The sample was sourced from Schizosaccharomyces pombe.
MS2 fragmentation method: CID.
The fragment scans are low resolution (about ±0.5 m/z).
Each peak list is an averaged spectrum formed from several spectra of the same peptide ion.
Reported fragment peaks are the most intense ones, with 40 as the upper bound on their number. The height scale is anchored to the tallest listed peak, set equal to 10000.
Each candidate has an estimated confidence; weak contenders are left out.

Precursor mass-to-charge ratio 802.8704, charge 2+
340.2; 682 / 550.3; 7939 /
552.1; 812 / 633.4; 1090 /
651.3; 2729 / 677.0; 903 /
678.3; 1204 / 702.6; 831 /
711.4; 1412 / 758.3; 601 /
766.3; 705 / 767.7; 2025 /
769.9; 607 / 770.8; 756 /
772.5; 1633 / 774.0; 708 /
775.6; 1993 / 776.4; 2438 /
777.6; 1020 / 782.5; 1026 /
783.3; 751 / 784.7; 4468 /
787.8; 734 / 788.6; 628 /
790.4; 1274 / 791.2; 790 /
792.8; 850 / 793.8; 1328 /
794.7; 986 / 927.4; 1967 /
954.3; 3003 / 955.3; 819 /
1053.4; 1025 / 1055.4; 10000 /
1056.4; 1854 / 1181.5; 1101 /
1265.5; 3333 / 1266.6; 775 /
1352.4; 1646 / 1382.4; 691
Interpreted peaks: {"y3+ +SSF": 340.2, "y5+ +PL": 550.3, "y6+ +Q": 678.3, "y8+ +M[+15.9949]E": 954.3, "y9+ +V": 1053.4, "y10+ +Q": 1181.5, "b4+": 552.1, "b5+ +V": 651.3, "b7+ +M[+15.9949]E": 927.4, "b8+ +Q": 1055.4, "b10+ +PL": 1265.5, "y7-NH3+": 790.4, "b5-H2O+": 633.4, "parent-H2O++": 793.8, "y8+ 13C": 955.3, "b8+ 13C": 1056.4, "b10+ 13C": 1266.6}
ID: YM[+15.9949]LQVM[+15.9949]EQPLSSF, probability 99%
Monoisotopic mass: 1603.7262 Da | Share of listed intensity explained: 59% | From protein: Eukaryotic translation initiation factor 3 subunit M (eif3m, Q09722) | Position in protein: 371-383 | Residues the ladder does not order: Y1-L3, M6-E7, P9-L10, S11-F13